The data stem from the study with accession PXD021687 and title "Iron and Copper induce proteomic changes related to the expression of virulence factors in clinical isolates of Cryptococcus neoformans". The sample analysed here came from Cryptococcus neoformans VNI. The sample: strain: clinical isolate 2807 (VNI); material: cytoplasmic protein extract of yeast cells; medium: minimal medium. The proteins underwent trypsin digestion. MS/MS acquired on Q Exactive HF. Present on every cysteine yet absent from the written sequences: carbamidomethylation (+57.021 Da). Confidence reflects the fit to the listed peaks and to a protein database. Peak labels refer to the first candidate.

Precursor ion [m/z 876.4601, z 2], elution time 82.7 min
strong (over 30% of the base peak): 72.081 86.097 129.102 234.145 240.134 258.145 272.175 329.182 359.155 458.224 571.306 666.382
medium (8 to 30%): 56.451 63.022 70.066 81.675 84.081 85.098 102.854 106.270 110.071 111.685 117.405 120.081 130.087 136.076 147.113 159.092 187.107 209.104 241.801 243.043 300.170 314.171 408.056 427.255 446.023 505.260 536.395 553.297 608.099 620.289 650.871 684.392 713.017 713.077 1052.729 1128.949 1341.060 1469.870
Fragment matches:
| m/z | ion |
|---|---|
| 147.11 | y1+ |
| 234.15 | y2+ |
| 505.26 | y5+ |
| 620.29 | y6+ |
| 258.15 | b2+ |
| 329.18 | b3+ |
| 458.22 | b4+ |
| 571.31 | b5+ |
| 684.39 | b6+ |
| 129.10 | y1-H2O+ |
| 130.09 | y1-NH3+ |
| 240.13 | b2-H2O+ |
| 553.30 | b5-H2O+ |
| 666.38 | b6-H2O+ |
| 314.17 | int(AEL) |
| 359.16 | int(AAES) |
| 427.26 | int(AELL) |
| 84.08 | imm(K-NH3) |
| 86.10 | imm(L/I) |
| 136.08 | imm(Y) |
Best match: EKAELLYATLDAAESK, probability 0.99
PTMs: none; Calculated monoisotopic mass: 1750.8989 Da; Precursor error: +3.9 ppm; Explained intensity: 55%; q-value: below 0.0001; Protein: phosphoserine transaminase (CNAG_05398, J9VZE5); Residues the ladder does not order: E1-K2, Y7-L10, A12-E14